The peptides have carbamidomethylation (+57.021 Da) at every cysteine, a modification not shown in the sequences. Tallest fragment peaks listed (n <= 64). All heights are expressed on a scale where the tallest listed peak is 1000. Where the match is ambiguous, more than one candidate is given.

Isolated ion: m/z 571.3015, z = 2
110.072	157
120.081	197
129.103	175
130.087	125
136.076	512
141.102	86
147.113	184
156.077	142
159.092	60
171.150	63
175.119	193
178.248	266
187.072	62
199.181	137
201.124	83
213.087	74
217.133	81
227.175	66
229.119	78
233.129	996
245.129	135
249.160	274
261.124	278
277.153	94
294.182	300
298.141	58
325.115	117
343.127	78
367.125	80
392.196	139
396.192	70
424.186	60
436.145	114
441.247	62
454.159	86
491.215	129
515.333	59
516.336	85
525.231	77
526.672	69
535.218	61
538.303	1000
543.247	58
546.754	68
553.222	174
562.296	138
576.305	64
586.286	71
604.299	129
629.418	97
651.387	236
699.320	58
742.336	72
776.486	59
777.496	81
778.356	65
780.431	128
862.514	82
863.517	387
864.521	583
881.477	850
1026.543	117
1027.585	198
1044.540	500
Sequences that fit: {"PYTELPFFK": "very strong, 99%"}
Elemental formula: C58H80N10O14
Precursor mass error: +2.5 ppm
Intensity explained: 57%
Bond coverage: 8 of 8
Stretches of unproven order: none
Fragment ions:
ion	m/z
y(1)	147.113
y(2)	294.182
y(3)	441.247
y(4)	538.303
y(5)	651.387
y(6)	780.431
y(7)	881.477
y(8)	1044.540
b(2)	261.124
b(4)	491.215
b(5)	604.299
y(1)-H2O	129.103
y(1)-NH3	130.087
y(2)-NH3	277.153
b(5)-H2O	586.286
a(2)	233.129
a(5)	576.305
prec-H2O^2	562.296
internal-PF-CO	217.133
internal-PF	245.129
internal-PFF	392.196
Imm-F	120.081
Imm-Y	136.076

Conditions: Species of origin: Moorella thermoacetica ATCC 39073. Experimental condition: strain: ATCC 39073. Digestion: trypsin. Which instrument and fragmentation? Orbitrap Fusion Lumos and HCD.